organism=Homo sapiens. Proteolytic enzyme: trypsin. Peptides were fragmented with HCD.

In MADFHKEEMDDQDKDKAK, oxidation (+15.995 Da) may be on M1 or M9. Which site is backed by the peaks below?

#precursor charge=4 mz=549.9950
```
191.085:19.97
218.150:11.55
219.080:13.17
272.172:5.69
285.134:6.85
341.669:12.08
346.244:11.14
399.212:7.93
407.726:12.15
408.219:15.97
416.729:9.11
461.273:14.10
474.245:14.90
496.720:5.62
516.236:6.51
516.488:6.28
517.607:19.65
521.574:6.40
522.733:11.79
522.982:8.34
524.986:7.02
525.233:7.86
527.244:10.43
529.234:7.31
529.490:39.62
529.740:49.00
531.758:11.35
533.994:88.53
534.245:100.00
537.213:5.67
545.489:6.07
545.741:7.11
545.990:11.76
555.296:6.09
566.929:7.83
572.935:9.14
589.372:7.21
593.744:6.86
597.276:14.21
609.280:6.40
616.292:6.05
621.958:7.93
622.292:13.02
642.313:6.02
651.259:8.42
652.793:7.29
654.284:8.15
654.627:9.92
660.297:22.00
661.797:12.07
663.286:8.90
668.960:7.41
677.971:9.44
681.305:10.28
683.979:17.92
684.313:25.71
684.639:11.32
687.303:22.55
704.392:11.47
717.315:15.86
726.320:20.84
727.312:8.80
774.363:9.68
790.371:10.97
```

Supporting ion data: y16+++ at 660.297, y17+++ at 683.979 and y12++ at 726.320. Fit: M1, not M9. The position is M1, as in M[+15.9949]ADFHKEEMDDQDKDKAK.

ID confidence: 99%
Peak annotations:
  218.150 y2
  346.244 y3
  461.273 y4
  589.372 y5
  704.392 y6
  416.729 y7++
  474.245 y8++
  531.758 y9++
  597.276 y10++
  661.797 y11++
  726.320 y12++
  790.371 y13++
  527.244 y13+++
  572.935 y14+++
  621.958 y15+++
  660.297 y16+++
  683.979 y17+++
  219.080 b2
  407.726 y7-H2O++
  408.219 y7-NH3++
  652.793 y11-H2O++
  717.315 y12-H2O++
  191.085 a2
  533.994 precursor-CH4SO++++
  545.489 precursor-H2O++++
  545.741 precursor-NH3++++
  534.245 precursor-CH4SO++++ isotope
  545.990 precursor-NH3++++ isotope
  622.292 y15+++ isotope
  684.313 y17+++ isotope